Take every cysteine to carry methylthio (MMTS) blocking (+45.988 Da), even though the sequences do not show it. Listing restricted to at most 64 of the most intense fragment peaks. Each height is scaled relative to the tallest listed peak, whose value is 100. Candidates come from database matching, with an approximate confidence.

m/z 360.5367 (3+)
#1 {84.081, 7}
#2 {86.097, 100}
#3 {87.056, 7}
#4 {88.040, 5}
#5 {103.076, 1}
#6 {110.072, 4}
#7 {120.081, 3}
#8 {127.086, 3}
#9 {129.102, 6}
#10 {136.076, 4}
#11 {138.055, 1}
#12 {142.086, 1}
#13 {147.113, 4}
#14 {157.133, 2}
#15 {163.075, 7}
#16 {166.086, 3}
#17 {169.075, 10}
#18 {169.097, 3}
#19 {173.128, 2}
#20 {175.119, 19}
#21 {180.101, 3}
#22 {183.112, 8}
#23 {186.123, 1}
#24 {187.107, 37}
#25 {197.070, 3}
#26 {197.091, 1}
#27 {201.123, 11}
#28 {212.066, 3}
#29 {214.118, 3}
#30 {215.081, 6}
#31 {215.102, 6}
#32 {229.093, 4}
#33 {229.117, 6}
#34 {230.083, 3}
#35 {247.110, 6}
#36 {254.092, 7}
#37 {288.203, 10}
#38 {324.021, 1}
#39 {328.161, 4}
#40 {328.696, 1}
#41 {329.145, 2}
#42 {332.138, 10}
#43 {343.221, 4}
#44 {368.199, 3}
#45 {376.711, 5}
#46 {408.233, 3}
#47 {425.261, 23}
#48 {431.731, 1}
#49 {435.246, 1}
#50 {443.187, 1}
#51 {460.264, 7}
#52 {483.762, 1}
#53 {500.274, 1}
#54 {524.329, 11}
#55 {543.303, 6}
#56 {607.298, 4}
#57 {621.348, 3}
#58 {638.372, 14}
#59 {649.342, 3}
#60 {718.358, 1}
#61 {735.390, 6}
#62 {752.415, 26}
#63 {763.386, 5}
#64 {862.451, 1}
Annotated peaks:
86.097,imm. L/I
87.056,imm. N
88.040,imm. D
110.072,imm. H
175.119,y1
186.123,int. VN-CO
187.107,int. DV-CO
201.123,a2
214.118,int. VN
215.102,int. DV
229.093,int. NN
229.117,b2
288.203,y2
328.161,int. VNN
329.145,int. DVN
368.199,y6-NH3 2+
376.711,y6 2+
408.233,y3-NH3
425.261,y3
443.187,int. DVNN
483.762,y8 2+
524.329,y4
621.348,y5-NH3
638.372,y5
735.390,y6-NH3
752.415,y6
Peptide matches:
- LDVNNVHIR 99%
Formula: C46H78N16O14
Mass error: -0.1 ppm
Matched intensity: 68%
Cleavages seen: 8 of 8
Source protein: General transcriptional corepressor CYC8 (CYC8, P14922)
Residues whose order the peaks leave open: none

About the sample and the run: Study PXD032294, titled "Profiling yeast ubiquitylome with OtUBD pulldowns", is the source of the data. This sample is of Saccharomyces cerevisiae origin. Recorded for this sample: material: whole cell lysate, affinity pulldown eluate; medium: YPD; time: mid-exponential phase. Digestion enzyme: trypsin. Acquisition instrument: Q Exactive.